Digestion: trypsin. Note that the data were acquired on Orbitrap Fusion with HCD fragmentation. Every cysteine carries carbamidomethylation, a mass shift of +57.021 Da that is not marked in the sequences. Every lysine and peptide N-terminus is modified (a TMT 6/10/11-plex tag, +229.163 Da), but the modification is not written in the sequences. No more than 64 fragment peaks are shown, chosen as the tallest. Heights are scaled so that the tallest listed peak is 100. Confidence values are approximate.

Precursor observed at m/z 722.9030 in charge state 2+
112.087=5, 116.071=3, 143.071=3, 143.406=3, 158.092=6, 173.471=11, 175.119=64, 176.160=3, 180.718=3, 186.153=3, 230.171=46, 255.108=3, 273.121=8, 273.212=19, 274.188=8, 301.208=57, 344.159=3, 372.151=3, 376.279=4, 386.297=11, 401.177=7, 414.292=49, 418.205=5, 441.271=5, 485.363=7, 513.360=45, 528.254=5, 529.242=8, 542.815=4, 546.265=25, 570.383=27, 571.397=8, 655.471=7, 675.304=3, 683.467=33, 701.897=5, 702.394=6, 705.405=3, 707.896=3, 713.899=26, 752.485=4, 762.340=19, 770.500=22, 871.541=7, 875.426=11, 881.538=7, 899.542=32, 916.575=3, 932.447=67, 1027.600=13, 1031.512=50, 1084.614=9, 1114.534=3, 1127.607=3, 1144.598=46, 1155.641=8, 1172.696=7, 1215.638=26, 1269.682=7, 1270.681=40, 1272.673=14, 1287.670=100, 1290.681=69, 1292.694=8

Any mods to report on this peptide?
The answer is no.

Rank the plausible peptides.
* ALVGLSEQGADR (0.99)

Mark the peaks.
* 175.119 = y1
* 418.205 = y4
* 546.265 = y5
* 675.304 = y6
* 762.340 = y7
* 875.426 = y8
* 932.447 = y9
* 1031.512 = y10
* 1144.598 = y11
* 301.208 = b1
* 414.292 = b2
* 513.360 = b3
* 570.383 = b4
* 683.467 = b5
* 770.500 = b6
* 899.542 = b7
* 1027.600 = b8
* 1084.614 = b9
* 1270.681 = b11
* 158.092 = y1-NH3
* 273.121 = y2-NH3
* 344.159 = y3-NH3
* 401.177 = y4-NH3
* 528.254 = y5-H2O
* 529.242 = y5-NH3
* 752.485 = b6-H2O
* 881.538 = b7-H2O
* 273.212 = a1
* 386.297 = a2
* 485.363 = a3
* 655.471 = a5
* 871.541 = a7
* 713.899 = precursor-H2O 2+
* 372.151 = int(QGAD)
* 112.087 = imm(R-NH3)
* 230.171 = whole tag

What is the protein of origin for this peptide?
Argonaute-like protein (CHLRE_16g689647v5, A0A2K3CW87), residues 432 to 443.

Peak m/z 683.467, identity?
Identity of m/z 683.467: b5 - the first 5 residues (ALVGL), charge 1+.